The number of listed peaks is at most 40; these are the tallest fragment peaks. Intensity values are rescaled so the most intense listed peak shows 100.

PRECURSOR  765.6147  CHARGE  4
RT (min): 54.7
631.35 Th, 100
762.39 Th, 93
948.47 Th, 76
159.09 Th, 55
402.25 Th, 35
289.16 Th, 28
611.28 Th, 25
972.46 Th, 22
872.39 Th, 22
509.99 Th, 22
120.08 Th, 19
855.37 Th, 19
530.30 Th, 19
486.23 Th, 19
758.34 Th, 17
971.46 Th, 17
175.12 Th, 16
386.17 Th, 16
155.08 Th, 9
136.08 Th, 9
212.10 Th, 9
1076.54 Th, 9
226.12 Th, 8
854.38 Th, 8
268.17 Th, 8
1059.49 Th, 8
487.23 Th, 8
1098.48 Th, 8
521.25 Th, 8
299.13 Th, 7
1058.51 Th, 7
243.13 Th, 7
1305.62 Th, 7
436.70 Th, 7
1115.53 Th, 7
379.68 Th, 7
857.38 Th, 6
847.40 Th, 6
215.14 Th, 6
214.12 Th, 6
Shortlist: {"SPNSPQFNVSGPGLLEEDNQWMTQINR as its M+1 isotope": "probable"}
Modifications: none
Chemical formula: C131H200N38O45S
Theoretical neutral mass: 3057.4250 Da
Protein: N-terminal EF-hand calcium-binding protein 1 (NECAB1, Q8N987)
Assigned peaks:
120.08: immonium F
155.08: int(GP)
159.09: immonium W
175.12: y1
212.10: int(PN)
214.12: int(NV)
215.14: int(LE-CO)
226.12: int(PQ)
243.13: int(LE)
268.17: int(PGL)
289.16: y2
299.13: b3
386.17: b4
402.25: y3
487.23: int(PQFN)
530.30: y4
611.28: b6
631.35: y5
758.34: b7
762.39: y6
854.38: b8-H2O
855.37: b8-NH3
872.39: b8
948.47: y7
971.46: b9
972.46: y16 2+
1059.49: y8-NH3
1076.54: y8
1098.48: b11-NH3

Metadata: Sample: Homo sapiens. Fragment ions were generated by HCD.